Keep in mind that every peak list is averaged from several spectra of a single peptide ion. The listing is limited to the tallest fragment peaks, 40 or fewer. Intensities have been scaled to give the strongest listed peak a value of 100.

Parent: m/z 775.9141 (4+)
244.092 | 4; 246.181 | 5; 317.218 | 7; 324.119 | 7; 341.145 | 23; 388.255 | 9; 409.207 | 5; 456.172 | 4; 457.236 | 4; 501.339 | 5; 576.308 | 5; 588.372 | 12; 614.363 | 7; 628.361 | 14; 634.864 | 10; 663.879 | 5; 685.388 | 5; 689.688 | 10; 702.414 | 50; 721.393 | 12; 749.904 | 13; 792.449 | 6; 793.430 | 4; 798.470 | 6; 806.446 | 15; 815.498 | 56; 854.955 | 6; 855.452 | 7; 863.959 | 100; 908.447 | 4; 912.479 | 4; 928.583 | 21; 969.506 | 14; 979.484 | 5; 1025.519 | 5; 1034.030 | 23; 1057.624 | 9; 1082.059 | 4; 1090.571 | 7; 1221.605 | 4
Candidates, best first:
1) K[+42.0106]LQQYREM[+15.9949]LIADGIDPNELLNSLAAVK	favoured
2) [+42.0106]-KLQQYREM[+15.9949]LIADGIDPNELLNSLAAVK	outside chance
Taxon: Escherichia coli
Assignments under the best match:
246.18	y2
317.22	y3
388.26	y4
501.34	y5
588.37	y6
702.41	y7
815.50	y8
928.58	y9
1057.62	y10
634.86	y12(2+)
798.47	y8-17
908.45	b15-17(2+)
244.09	internal ADG
341.15	internal PNE
456.17	internal DPNE

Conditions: Sample species: Escherichia coli. Fragmentation used: HCD.